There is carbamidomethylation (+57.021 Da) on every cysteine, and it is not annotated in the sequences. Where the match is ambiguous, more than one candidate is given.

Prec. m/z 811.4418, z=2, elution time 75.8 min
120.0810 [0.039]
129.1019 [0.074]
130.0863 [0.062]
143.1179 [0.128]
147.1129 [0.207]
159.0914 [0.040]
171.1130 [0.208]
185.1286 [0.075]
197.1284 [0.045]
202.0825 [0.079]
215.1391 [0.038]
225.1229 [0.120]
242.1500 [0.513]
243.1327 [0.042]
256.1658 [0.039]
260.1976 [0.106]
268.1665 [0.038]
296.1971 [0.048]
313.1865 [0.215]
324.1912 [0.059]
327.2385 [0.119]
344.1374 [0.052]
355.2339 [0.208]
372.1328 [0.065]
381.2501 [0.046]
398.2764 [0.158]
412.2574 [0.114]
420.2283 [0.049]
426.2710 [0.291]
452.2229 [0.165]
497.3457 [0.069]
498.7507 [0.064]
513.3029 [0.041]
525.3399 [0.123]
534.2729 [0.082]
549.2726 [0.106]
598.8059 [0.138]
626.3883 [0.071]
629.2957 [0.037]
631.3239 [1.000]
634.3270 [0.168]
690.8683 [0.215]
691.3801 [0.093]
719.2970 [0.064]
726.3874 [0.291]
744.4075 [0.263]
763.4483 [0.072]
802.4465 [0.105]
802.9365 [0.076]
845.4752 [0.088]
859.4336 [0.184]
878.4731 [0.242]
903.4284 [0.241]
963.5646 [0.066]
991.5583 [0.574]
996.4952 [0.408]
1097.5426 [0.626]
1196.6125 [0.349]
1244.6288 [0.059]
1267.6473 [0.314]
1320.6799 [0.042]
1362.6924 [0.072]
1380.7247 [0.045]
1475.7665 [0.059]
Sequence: GIALAVTHDIPGGCIK
Reliability: 99%
Could also be: -
Mods: only the fixed ones | Error: +2.0 ppm | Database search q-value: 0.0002 | Source protein: Collagen (WBGene00274166, A0A454XYF8) | Protein's organism: Pristionchus pacificus | Order taken from the database: G1-I2
Fragment annotation: 129.1019 = y1-H2O, 130.0863 = y1-NH3, 143.1179 = a2, 147.1129 = y1, 171.1130 = b2, 185.1286 = internal IA, 242.1500 = b3, 256.1658 = internal ALA, 260.1976 = y2, 268.1665 = internal IPG, 327.2385 = a4, 355.2339 = b4, 372.1328 = internal PGGC, 398.2764 = a5, 420.2283 = y3, 426.2710 = b5, 497.3457 = a6, 498.7507 = y9++, 525.3399 = b6, 534.2729 = y5, 549.2726 = y10++, 598.8059 = y11++, 626.3883 = b7, 631.3239 = y6, 634.3270 = y12++, 690.8683 = y13++, 726.3874 = y14++, 744.4075 = y7, 763.4483 = b8, 859.4336 = y8, 878.4731 = b9, 963.5646 = a10, 991.5583 = b10, 996.4952 = y9, 1097.5426 = y10, 1196.6125 = y11, 1267.6473 = y12, 1362.6924 = b14, 1380.7247 = y13, 1475.7665 = b15

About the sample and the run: The study's record names Caenorhabditis briggsae and Pristionchus pacificus. Sample conditions: material: whole animals (gravid adults); genotype: wild type; treatment: IgG control (rabbit IgG); time: adult; extract: immunoprecipitation. Proteolytic enzyme: trypsin. Instrument: Q Exactive Plus (fragmentation by HCD).